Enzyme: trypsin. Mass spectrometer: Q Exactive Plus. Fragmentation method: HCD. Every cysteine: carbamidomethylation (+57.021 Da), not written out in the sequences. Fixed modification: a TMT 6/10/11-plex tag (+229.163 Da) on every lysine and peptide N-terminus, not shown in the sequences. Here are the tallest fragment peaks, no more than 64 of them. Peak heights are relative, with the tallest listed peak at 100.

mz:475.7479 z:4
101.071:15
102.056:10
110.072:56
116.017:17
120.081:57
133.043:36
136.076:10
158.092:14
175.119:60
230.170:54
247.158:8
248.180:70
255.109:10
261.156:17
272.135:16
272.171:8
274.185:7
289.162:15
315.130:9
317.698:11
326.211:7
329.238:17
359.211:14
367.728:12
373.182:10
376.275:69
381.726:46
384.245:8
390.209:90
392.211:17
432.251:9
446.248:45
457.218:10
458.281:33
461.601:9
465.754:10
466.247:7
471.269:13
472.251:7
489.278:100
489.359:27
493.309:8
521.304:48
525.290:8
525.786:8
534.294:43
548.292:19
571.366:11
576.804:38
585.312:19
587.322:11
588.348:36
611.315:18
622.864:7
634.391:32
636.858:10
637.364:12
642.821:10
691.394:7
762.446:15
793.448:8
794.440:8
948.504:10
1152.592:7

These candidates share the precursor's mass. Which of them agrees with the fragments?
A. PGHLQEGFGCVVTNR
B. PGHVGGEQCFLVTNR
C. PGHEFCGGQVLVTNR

(A)

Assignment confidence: near certain
Assigned peaks:
ion	m/z
immonium Q	101.071
immonium E	102.056
immonium H	110.072
immonium F	120.081
immonium C(cam)	133.043
y(1)-NH3	158.092
y(1)	175.119
whole tag	230.170
b(3)++	261.156
y(2)-NH3	272.135
y(2)	289.162
int(QEG)	315.130
b(4)++	317.698
y(3)-NH3	373.182
b(5)++	381.726
b(2)	384.245
y(3)	390.209
b(6)++	446.248
b(7)-H2O++	465.754
b(7)-NH3++	466.247
y(4)-H2O	471.269
y(4)-NH3	472.251
y(4)	489.278
a(3)	493.309
b(3)	521.304
b(8)++	548.292
b(9)++	576.804
y(5)	588.348
b(4)	634.391
b(5)	762.446
b(7)	948.504
b(9)	1152.592